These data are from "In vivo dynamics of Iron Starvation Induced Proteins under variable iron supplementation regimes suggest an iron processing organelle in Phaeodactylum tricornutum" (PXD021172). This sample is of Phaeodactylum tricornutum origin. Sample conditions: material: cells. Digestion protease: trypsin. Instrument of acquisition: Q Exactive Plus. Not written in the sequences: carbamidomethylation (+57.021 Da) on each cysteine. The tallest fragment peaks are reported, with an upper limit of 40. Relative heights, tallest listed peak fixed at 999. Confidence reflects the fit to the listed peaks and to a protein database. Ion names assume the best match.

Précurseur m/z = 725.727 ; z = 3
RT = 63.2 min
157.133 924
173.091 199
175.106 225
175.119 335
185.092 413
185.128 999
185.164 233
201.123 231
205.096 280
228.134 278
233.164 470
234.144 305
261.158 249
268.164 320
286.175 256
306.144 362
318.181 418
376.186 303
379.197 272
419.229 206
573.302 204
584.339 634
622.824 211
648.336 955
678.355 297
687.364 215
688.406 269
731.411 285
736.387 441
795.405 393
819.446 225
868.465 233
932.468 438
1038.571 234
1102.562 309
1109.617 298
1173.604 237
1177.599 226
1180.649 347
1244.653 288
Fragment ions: 234.144 y2, 648.336 y6, 795.405 y7, 932.468 y8, 1102.562 y10, 1173.604 y11, 622.824 y12++, 736.387 y14++, 185.128 b2, 286.175 b3, 584.339 y6-CH4SO, 731.411 y7-CH4SO, 868.465 y8-CH4SO, 1038.571 y10-CH4SO, 1180.649 y12-CH4SO, 268.164 b3-H2O, 573.302 b6-H2O, 157.133 a2, 173.091 internal AT, 201.123 internal LS, 205.096 internal GF, 228.134 internal VQ, 233.164 internal FI-CO, 261.158 internal FI, 306.144 internal TGF, 318.181 internal GFI, 419.229 internal TGFI
Possible identities:
* LATTGFIVQAAGIHFPGM[+15.9949]LSK [weak, 60%]
* LATTGFIVQAAGIHFP[+15.9949]GMLSK [weak, 40%]
Too few site-determining ions to place the modification firmly.
Source protein: Protein fucoxanthin chlorophyll a/c protein (Lhcf16, B7FV42)
Species: Phaeodactylum tricornutum